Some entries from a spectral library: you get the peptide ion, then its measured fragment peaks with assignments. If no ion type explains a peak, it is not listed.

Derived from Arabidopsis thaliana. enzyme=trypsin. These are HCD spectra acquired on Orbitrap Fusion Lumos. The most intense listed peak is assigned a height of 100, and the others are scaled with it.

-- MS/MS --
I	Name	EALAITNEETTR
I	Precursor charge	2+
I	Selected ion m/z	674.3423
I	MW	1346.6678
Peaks
mz[157.133]=21 internal AL-CO
mz[173.092]=18 a2
mz[175.118]=53 y1
mz[185.128]=14 internal AL
mz[201.087]=42 b2
mz[216.096]=10 internal TN
mz[296.160]=29 b3-H2O
mz[314.172]=27 b3
mz[367.200]=10 b4-H2O
mz[385.206]=10 b4
mz[506.257]=10 y4
mz[635.292]=10 y5
mz[749.337]=15 y6
mz[850.388]=100 y7
mz[963.473]=57 y8
mz[1034.510]=47 y9
mz[1147.581]=10 y10
Est. probability: 99%